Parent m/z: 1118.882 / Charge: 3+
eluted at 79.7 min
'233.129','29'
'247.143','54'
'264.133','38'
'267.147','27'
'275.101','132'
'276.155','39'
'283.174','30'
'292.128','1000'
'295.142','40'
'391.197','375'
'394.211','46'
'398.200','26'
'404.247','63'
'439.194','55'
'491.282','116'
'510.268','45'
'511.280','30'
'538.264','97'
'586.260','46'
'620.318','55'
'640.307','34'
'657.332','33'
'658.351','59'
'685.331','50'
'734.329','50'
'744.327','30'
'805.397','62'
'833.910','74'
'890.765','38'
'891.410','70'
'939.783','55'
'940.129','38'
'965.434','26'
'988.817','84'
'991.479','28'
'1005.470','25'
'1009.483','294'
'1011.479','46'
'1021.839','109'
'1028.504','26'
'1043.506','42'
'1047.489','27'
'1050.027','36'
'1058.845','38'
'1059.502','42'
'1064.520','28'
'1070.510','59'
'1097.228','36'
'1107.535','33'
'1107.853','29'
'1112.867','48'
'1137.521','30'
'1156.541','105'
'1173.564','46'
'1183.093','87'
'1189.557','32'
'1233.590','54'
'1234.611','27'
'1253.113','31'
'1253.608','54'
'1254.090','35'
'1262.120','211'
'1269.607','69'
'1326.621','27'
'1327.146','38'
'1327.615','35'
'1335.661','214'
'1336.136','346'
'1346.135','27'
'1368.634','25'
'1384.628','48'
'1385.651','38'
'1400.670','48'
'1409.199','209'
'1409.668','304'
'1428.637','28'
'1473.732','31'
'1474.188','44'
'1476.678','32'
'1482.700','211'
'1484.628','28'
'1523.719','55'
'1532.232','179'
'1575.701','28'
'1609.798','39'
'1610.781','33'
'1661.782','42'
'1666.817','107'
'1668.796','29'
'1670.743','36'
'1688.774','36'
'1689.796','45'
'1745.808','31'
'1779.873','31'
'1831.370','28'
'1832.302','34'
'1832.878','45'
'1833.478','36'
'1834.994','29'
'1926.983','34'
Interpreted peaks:
- 292.128: b2+
- 391.197: b3+
- 1009.483: y8+
- 1335.661: y23++
- 1262.120: y22++
- 1482.700: y25++
- 1409.199: y24++
- 1532.232: y26++
- 275.101: b2-NH3+
- 491.282: y4+
- 1021.839: y26+++
- 1666.817: y14+
- 1156.541: y9+
- 538.264: b4+
- 1183.093: y20++
- 988.817: y25+++
- 833.910: y14++
- 1269.607: y10+
- 404.247: y3+
- 805.397: y13++
- 1523.719: y26-NH3++
- 439.194: HETA internal
- 620.318: y5+
- 1253.608: y22-NH3++
- 1233.590: y21++
- 247.143: VF internal
- 685.331: b5+
- 734.329: PYEESK internal
- 1400.670: y24-NH3++
- 1112.867: prec-H2O+++
- 1384.628: y11+
- 1173.564: b20++
- 394.211: VFF internal
- 510.268: a4+
- 1474.188: y25-NH3++
- 1043.506: b18++
- 295.142: FF internal
- 1609.798: y13+
- 276.155: y2+
- 264.133: a2+
- 1327.146: y23-NH3++
- 1688.774: b14+
- 1050.027: y18++
- 1926.983: y16+
- 657.332: a5+
- 1779.873: y15+
- 1253.113: y22-H2O++
- 1745.808: b15+
- 1473.732: y25-H2O++
- 283.174: GPK internal
- 1575.701: b13+
- 1428.637: b12+
- 991.479: y8-H2O+
- 1064.520: y27+++
- 1326.621: y23-H2O++
- 267.147: FF-CO internal
- 398.200: GPKD internal
Best match: YQVFFFGTHETAFLGPKDLFPYEESKEK 99%
Elemental formula: C161H224N34O45 | Intensity explained: 71% | Protein's organism: Homo sapiens | Observed mass: 3353.624 Da

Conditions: The specimen is from Homo sapiens. GFP-Trap pull-down from transfected HEK293 lysates, on-bead trypsin/LysC digestion, C18 StageTip desalting; nanoLC (50 cm C18, 91 min gradient) on Q Exactive HF-X, data-dependent top-20 HCD, label-free quantification. The sample: strain: HEK293; material: cell lysate; extract: GFP-Trap affinity pull-down. Enzyme used for proteolysis: trypsin. The instrument was Q Exactive HF-X, and the fragmentation method was HCD.